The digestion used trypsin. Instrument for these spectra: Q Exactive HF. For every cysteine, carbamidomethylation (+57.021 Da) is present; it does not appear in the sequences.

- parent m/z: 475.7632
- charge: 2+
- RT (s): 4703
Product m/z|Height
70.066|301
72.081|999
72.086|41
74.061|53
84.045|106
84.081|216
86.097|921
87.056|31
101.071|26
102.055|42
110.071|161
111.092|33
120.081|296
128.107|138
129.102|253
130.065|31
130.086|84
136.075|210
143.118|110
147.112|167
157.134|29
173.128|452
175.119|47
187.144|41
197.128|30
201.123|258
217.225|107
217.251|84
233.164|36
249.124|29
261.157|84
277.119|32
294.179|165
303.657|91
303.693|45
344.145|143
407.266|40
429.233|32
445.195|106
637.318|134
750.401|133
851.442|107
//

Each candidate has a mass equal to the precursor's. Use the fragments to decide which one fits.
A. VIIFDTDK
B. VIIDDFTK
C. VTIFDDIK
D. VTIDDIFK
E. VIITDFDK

D
The matched b and y ions number 2 for A, 2 for B, 5 for C, 8 for D and 2 for E.

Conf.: 0.99
Marked peaks: imm. V (72.081), imm. T (74.061), imm. K-NH3 (84.081), imm. L/I (86.097), imm. F (120.081), y1-H2O (129.102), y1-NH3 (130.086), y1 (147.112), a2 (173.128), b2 (201.123), int(IF-CO) (233.164), int(IF) (261.157), y2 (294.179), int(IDD) (344.145), y3 (407.266), b4 (429.233), int(TIDD) (445.195), y5 (637.318), y6 (750.401), y7 (851.442)